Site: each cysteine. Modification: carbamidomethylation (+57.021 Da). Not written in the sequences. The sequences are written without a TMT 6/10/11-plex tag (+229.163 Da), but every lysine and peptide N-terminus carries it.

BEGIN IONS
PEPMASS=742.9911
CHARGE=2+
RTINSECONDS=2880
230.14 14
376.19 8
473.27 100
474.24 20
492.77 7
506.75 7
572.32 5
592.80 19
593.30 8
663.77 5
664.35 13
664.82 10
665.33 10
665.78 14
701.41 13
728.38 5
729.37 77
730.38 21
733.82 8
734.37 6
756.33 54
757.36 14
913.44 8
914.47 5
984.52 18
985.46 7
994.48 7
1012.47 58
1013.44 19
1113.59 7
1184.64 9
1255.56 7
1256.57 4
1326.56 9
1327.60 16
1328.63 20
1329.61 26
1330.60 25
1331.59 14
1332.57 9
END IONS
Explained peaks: y1 376.19 | y2 473.27 | y3 572.32 | y5 756.33 | y6 1113.59 | y7 1184.64 | y7(2+) 592.80 | b3 729.37 | b5 913.44 | b6 1012.47 | b6(2+) 506.75 | b6-H2O 994.48 | a3 701.41 | a6 984.52 | p-H2O(2+) 733.82 | y2 M+1 474.24 | b3 M+1 730.38 | y5 M+1 757.36 | b5 M+1 914.47 | b6 M+1 1013.44
Proposed peptides:
  AAKPSVPK 99%
Monoisotopic mass: 1483.9695 Da | Matched intensity: 67% | Bond coverage: 6 of 7 | Observed mass: 1483.968 Da | Order not fixed by the main ion series: P4-S5

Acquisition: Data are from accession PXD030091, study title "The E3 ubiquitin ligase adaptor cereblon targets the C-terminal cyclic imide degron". Species in the dataset: Homo sapiens and Bos taurus. The peptides come from proteins digested with trypsin. Spectra from Orbitrap Fusion Lumos, fragmentation method CID. The fragment scans are low resolution (about ±0.5 m/z).